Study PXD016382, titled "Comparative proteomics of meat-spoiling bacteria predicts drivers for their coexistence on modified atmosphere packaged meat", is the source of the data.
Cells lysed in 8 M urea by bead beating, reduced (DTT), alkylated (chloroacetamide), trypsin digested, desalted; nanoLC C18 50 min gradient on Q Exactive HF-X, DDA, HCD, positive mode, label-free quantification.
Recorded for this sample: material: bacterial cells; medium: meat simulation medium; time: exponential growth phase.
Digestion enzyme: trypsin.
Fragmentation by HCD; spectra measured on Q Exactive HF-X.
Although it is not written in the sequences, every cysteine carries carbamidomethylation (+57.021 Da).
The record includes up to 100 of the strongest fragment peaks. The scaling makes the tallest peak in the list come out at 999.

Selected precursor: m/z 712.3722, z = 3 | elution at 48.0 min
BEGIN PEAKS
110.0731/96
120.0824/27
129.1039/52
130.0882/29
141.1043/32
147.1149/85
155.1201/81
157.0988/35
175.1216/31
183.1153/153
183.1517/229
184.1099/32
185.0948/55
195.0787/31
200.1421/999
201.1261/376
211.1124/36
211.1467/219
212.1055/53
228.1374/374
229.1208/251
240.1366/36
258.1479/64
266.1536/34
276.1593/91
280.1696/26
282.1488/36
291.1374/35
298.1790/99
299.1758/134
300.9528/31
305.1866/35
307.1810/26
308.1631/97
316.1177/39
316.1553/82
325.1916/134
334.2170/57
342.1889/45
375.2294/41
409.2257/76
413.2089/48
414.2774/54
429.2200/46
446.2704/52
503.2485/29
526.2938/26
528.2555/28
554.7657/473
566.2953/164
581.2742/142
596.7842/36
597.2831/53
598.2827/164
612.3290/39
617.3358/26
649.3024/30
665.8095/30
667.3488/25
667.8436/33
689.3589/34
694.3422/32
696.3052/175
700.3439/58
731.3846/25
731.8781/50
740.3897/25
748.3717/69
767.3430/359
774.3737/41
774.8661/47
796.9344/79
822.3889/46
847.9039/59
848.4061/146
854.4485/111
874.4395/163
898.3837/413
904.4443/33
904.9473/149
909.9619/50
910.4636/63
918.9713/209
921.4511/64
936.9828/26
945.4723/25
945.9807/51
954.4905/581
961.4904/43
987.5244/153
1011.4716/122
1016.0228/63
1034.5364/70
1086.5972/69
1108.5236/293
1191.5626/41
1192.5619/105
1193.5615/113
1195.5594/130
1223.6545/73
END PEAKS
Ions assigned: y1 147.1149 | y2 276.1593 | y3 375.2294 | y4 446.2704 | y6 689.3589 | y8 874.4395 | y9 987.5244 | y10 1086.5972 | y11 1223.6545 | y11²⁺ 612.3290 | y13²⁺ 740.3897 | y14²⁺ 796.9344 | y15²⁺ 854.4485 | y16²⁺ 918.9713 | y17²⁺ 954.4905 | b2 228.1374 | b3 299.1758 | y1-H2O 129.1039 | y1-NH3 130.0882 | y2-H2O 258.1479 | y12-NH3²⁺ 667.8436 | y13-H2O²⁺ 731.3846 | y13-NH3²⁺ 731.8781 | y16-H2O²⁺ 909.9619 | y16-NH3²⁺ 910.4636 | y17-NH3²⁺ 945.9807 | b2-NH3 211.1124 | b3-NH3 282.1488 | a2 200.1421 | int. AED 316.1177 | imm. H 110.0731
Top hit: NLAEDLQQHVIGQNEAVEK - 99%
PTMs: none; Formula: C90H147N27O33; Mass error: +13.7 ppm; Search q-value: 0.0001; Source protein: ATP-dependent Clp protease ATP-binding subunit (RAK27_07460, A0AAW9K242); Position in protein: 433-451; Organism: Carnobacterium maltaromaticum; Precursor neutral mass: 2134.095 Da
Likely co-fragmented peptide: DISPLMADGDAYR/2 at m/z 712.34, with y1 175.1216 | b2 229.1208 | b3 316.1553 | y3 409.2257 | b4 413.2089 | b5 526.2938 | y5 581.2742 | y6 696.3052 | y7 767.3430 | y8 898.3837 | y9 1011.4716 | y10 1108.5236 | y11 1195.5594